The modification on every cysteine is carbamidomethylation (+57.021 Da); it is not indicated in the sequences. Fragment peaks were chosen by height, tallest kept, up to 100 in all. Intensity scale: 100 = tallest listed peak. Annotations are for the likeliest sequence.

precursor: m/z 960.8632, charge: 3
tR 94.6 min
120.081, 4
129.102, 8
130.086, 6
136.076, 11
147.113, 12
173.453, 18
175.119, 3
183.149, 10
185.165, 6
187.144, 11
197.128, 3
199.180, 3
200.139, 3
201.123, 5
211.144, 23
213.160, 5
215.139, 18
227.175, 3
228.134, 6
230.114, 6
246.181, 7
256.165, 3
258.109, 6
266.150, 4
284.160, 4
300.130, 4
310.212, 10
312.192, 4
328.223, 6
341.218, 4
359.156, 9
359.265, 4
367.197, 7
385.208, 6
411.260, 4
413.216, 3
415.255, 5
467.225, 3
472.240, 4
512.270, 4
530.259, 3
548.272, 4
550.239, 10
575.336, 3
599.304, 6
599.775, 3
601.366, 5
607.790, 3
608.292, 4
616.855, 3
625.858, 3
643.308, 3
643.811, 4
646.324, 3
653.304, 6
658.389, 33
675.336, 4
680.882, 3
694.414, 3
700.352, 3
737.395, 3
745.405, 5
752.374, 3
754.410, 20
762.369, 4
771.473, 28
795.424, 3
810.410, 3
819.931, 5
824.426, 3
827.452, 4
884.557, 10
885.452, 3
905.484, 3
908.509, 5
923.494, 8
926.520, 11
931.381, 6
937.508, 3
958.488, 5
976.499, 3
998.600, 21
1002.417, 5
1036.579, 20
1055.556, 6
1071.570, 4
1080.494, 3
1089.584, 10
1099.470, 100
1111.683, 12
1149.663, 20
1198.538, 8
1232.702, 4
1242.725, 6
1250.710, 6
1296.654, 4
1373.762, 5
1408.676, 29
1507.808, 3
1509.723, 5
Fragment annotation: y1-H2O at 129.102; y1-NH3 at 130.086; y1 at 147.113; a2 at 185.165; b2 at 213.160; y2 at 246.181; internal GNQ at 300.130; internal LLT-H2O at 310.212; internal LLT at 328.223; internal LNI at 341.218; internal TQE at 359.156; y3 at 359.265; internal LGNQ at 413.216; internal LTQE at 472.240; b11^2 at 575.336; y5 at 601.366; b12-H2O^2 at 616.855; b12^2 at 625.858; y6 at 658.389; b13-H2O^2 at 680.882; b14-H2O^2 at 745.405; b14^2 at 754.410; y7 at 771.473; b8 at 810.410; b15^2 at 819.931; y8 at 884.557; b16^2 at 885.452; b9-H2O at 905.484; b9 at 923.494; y9 at 998.600; b10 at 1036.579; b19^2 at 1055.556; y10 at 1111.683; b11 at 1149.663; b12-H2O at 1232.702; y11 at 1242.725; b12 at 1250.710; y12 at 1373.762; b14 at 1507.808
Peptide: LVSNATHSLLLTQEMMLNILGNQIVK, 99%
Mods: none
Molecular formula: C126H218N34O38S2
Calculated mass: 2879.5613 Da
Intensity explained: 42%
Bonds covered: 17 of 25
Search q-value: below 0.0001
Protein's organism: Sulfurospirillum multivorans
Precursor neutral mass: 2879.568 Da

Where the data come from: The study's record names Sulfurospirillum multivorans and Sulfurospirillum cavolei NBRC 109482. Sample details: material: cells; extract: crude extract, short SDS gel cleanup. The protease used was trypsin. Precursors were fragmented using HCD; instrument: Orbitrap Fusion.